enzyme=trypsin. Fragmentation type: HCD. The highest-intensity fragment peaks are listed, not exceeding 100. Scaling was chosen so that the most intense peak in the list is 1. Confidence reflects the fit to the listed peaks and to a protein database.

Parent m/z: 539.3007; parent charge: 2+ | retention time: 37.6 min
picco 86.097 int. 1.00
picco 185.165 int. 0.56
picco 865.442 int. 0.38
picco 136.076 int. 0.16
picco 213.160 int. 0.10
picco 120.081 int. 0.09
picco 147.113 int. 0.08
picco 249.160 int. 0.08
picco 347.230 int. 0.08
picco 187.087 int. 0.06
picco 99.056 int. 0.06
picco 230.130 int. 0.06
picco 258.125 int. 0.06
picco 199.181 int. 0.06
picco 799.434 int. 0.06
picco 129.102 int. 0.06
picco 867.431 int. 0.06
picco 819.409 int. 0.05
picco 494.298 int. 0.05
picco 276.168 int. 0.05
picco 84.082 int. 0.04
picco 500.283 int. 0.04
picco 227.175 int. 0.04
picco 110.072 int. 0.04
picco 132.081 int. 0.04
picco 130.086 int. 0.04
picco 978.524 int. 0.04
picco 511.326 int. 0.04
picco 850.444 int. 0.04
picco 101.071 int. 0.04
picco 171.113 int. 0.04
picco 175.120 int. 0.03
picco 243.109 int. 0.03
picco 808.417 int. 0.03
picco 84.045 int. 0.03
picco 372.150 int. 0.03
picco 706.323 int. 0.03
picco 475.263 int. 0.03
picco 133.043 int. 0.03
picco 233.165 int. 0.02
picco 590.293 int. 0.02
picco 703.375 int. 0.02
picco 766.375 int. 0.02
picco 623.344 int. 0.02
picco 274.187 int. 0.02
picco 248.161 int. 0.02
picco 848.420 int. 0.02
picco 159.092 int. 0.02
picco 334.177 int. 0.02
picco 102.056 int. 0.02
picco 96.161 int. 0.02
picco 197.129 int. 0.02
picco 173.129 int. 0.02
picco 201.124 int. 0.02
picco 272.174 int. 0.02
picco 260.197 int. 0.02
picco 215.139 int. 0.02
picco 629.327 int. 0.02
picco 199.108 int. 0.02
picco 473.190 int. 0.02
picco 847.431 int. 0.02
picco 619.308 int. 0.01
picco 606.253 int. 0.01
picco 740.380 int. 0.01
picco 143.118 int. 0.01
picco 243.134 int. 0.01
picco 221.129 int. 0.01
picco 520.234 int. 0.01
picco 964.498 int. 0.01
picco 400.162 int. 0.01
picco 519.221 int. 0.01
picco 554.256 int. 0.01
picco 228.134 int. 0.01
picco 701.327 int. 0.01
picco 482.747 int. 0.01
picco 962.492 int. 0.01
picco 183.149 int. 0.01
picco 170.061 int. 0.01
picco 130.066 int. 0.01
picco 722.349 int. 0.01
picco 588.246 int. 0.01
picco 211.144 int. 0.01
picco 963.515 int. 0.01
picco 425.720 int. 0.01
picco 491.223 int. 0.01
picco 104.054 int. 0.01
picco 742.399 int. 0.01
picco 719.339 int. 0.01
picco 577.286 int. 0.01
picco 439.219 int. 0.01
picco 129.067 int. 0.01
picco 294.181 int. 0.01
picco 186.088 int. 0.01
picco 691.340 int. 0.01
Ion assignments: 147.11 y1; 260.20 y2; 347.23 y3; 494.30 y4; 623.34 y5; 808.42 y7; 865.44 y8; 978.52 y9; 213.16 b2; 129.10 y1-H2O; 130.09 y1-NH3; 847.43 y8-H2O; 848.42 y8-NH3; 185.17 a2; 143.12 internal IG-CO; 171.11 internal IG; 173.13 internal SL-CO; 186.09 internal GQ; 201.12 internal SL; 228.13 internal IGG; 243.11 internal GGQ; 372.15 internal GGQE; 84.05 Imm-E-H2O; 84.08 Imm-K-NH3; 86.10 Imm-L/I; 101.07 Imm-Q; 102.06 Imm-E; 120.08 Imm-F
Ranked matches:
- VIGGQEFSLK: 0.99
Theoretical neutral mass: 1076.5866 Da; Cleavages seen: 8 of 9; Peptide ends: one end was not made by the enzyme; Residues whose order the peaks leave open: G4-Q5